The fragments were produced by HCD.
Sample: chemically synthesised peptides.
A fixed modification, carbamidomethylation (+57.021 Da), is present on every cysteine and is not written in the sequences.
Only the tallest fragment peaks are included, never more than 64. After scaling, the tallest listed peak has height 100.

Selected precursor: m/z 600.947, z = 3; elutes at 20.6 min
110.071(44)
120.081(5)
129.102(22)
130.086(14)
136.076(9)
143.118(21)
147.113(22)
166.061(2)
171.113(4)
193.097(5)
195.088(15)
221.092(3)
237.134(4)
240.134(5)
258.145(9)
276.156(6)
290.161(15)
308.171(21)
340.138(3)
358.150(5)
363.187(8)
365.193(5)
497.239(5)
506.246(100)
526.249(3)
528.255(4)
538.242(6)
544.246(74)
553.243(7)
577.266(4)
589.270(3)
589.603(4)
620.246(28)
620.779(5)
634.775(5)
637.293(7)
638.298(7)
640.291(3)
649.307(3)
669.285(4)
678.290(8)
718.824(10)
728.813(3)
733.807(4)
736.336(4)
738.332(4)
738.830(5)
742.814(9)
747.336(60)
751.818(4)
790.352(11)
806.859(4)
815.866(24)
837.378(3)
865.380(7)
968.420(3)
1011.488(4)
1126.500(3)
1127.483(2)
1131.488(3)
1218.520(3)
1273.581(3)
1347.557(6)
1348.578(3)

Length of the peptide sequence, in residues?
The peptide has 15 residues.

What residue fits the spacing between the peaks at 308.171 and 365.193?
The interval measures 57.022 and matches glycine (G), residue mass 57.021.

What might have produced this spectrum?
AVHGYFDSRQNYSEK
Assignment confidence: 0.99
Other possibilities: -

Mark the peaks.
506.246 (y8^2+) | 544.246 (y13^3+) | 747.336 (y12^2+) | 110.071 (immonium H) | 815.866 (y13^2+) | 129.102 (y1-H2O) | 147.113 (y1) | 308.171 (b3) | 143.118 (a2) | 195.088 (internal HG) | 290.161 (b3-H2O) | 130.086 (y1-NH3) | 790.352 (b7) | 718.824 (y11^2+) | 136.076 (immonium Y) | 258.145 (y2-H2O) | 363.187 (y3) | 638.298 (b11^2+) | 637.293 (y10^2+) | 276.156 (y2) | 365.193 (b4) | 358.150 (internal HGY) | 497.239 (y8-H2O^2+) | 120.081 (immonium F) | 738.830 (y12-H2O^2+ 13C) | 193.097 (internal GY-CO) | 528.255 (b5) | 1011.488 (y8) | 738.332 (y12-H2O^2+) | 806.859 (y13-H2O^2+) | 577.266 (y14^3+) | 171.113 (b2) | 237.134 (internal VH) | 526.249 (y4) | 221.092 (internal GY) | 640.291 (y5) | 1273.581 (y10)